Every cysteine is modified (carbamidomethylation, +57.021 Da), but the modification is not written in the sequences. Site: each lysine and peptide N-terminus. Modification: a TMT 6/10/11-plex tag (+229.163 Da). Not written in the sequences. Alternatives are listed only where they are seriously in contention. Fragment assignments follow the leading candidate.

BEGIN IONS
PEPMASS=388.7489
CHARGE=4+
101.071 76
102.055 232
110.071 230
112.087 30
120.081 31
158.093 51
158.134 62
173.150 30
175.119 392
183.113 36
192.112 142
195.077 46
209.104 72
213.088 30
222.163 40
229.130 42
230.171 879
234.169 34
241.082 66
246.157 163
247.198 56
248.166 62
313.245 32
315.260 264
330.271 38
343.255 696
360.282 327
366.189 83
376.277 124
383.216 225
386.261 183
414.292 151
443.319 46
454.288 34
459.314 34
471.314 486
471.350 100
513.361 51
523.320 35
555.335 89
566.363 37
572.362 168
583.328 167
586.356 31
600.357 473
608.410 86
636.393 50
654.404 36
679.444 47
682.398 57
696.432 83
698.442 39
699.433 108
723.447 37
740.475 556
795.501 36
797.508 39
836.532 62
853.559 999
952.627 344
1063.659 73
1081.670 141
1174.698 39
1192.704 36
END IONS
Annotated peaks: 853.559 = y5+, 230.171 = intact tag, 343.255 = b1+, 740.475 = y4+, 471.314 = b2+, 600.357 = b3+, 175.119 = y1+, 952.627 = y6+, 315.260 = a1+, 102.055 = imm. E, 110.071 = imm. H, 383.216 = y3+, 572.362 = a3+, 583.328 = b3-NH3+, 246.157 = y2+, 192.112 = y3++, 1081.670 = y7+, 471.350 = int LK, 608.410 = int LKH, 366.189 = y3-NH3+, 101.071 = imm. Q, 1063.659 = y7-H2O+, 209.104 = int HA, 836.532 = y5-NH3+, 682.398 = b4-NH3+, 158.093 = y1-NH3+, 679.444 = int LKHA, 443.319 = a2+, 229.130 = y2-NH3+, 566.363 = int KHA, 723.447 = y4-NH3+, 1192.704 = y8-NH3+, 454.288 = b2-NH3+, 112.087 = imm. R-NH3
Candidate sequences:
1. IQEVLKHAR, probability 99%
Mods: only the fixed ones; Chemical formula: C64[13C]8H124N18[15N]2O17; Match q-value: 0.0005; Protein match: Large ribosomal subunit protein bL20m (MRPL20, Q9BYC9); Position in protein: 21-29; Order not fixed by the main ion series: none

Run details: The origin of the sample is Homo sapiens. Experimental condition: strain: iPSC line with NKX2-1 GFP and SFTPC tdTomato reporters; material: iPSC-derived alveolar epithelial type 2 cells; genotype: doxycycline-inducible KRAS G12D in AAVS1; extract: whole proteome; tmt mix: doxycycline vs vehicle. For digestion, trypsin was used. Analysis was carried out on Q Exactive HF-X. Charge deconvolution was applied to those fragments whose charge was readable.